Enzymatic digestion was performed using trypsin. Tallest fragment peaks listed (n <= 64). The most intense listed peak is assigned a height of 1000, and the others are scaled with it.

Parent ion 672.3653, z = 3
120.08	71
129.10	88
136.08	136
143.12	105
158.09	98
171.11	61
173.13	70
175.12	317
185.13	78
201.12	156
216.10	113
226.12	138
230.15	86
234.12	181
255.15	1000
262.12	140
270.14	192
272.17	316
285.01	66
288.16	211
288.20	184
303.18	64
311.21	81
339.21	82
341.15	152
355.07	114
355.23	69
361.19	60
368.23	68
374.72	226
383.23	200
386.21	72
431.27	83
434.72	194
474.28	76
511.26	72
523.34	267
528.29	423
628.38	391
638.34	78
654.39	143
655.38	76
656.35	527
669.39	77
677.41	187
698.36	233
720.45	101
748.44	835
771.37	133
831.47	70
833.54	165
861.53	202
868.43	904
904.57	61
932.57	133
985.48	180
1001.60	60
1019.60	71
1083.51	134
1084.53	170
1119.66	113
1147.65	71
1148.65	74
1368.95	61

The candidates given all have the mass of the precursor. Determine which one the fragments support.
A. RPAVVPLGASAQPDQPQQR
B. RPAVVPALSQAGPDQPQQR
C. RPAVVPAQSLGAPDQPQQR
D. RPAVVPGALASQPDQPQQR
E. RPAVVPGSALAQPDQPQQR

D, that is, RPAVVPGALASQPDQPQQR. The counts of b and y ions that match are 13 for A, 11 for B, 11 for C, 19 for D and 13 for E.

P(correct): 99%
Fragment annotation: 143.12 (internal AV-CO) | 158.09 (y1-NH3) | 171.11 (internal AV) | 175.12 (y1) | 185.13 (internal AL) | 216.10 (internal SQ) | 226.12 (internal QP) | 303.18 (y2) | 339.21 (b7²⁺) | 341.15 (internal QPD) | 374.72 (b8²⁺) | 431.27 (b9²⁺) | 434.72 (y7²⁺) | 511.26 (y4-NH3) | 523.34 (b5) | 528.29 (y4) | 656.35 (y5) | 677.41 (b7) | 698.36 (y13²⁺) | 720.45 (a8) | 748.44 (b8) | 771.37 (y6) | 833.54 (a9) | 861.53 (b9) | 868.43 (y7) | 904.57 (a10) | 932.57 (b10) | 1001.60 (b11-H2O) | 1019.60 (b11) | 1083.51 (y9) | 1119.66 (a12) | 1147.65 (b12) | 1148.65 (b12 isotope)